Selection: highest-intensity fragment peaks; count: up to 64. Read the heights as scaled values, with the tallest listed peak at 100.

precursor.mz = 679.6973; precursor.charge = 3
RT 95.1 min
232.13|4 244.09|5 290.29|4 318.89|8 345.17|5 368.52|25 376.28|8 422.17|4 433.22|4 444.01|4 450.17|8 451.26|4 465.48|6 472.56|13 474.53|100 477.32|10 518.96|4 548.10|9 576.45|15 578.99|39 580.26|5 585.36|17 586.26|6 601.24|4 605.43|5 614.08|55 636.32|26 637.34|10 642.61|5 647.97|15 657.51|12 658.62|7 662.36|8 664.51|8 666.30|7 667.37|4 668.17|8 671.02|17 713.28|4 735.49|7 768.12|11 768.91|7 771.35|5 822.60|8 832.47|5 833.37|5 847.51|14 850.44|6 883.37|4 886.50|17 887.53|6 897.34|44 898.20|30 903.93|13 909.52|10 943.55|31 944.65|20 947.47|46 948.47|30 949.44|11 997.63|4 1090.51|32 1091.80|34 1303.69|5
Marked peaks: 232.13 = y2 +GR | 345.17 = y3 +I | 290.29 = y5++ +PH | 636.32 = y6 +G | 318.89 = y6++ | 735.49 = y7 +V | 368.52 = y7++ | 850.44 = y8 +D | 947.47 = y9 +P | 474.53 = y9++ | 548.10 = y10++ +F | 576.45 = y11++ +G | 585.36 = b3 +[+229.1629]-LEI | 771.35 = b4 +W | 886.50 = b5 +D | 943.55 = b6 +G | 1090.51 = b7 +F | 903.93 = b14++ | 832.47 = y8-H2O | 833.37 = y8-NH3 | 586.26 = b3 13C | 637.34 = y6 13C | 887.53 = b5 13C | 944.65 = b6 13C | 948.47 = y9 13C
Call: [+229.1629]-LEIWDGFPDVGPHIGR
Reliability: confident
Modified residues: a TMT 6/10/11-plex tag on the N-terminus; Elemental formula: C92[13C]4H142N23[15N]O25; Precursor error: +0.9 ppm; Bond coverage: 11 of 15; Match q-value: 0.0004; Source protein: Neuropilin-1 (NRP1, O14786); Taxon: Homo sapiens; Neutral mass: 2036.070 Da; Order not shown by the fragments: L1-I3, P12-H13, G15-R16

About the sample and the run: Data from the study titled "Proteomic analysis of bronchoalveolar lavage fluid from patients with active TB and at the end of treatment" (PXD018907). Sampled organism(s): Homo sapiens. Experimental condition: material: bronchoalveolar lavage fluid supernatant; mixed groups: active TB pretreatment and end of treatment in one TMT set; extract: albumin and IgG depleted, C18 StageTip fractionated peptides; fraction: fraction 5. Digested with trypsin. Mass spectrometer: Orbitrap Fusion Lumos. Fragmentation method: CID. Expect fragment mass errors of up to 0.5 m/z.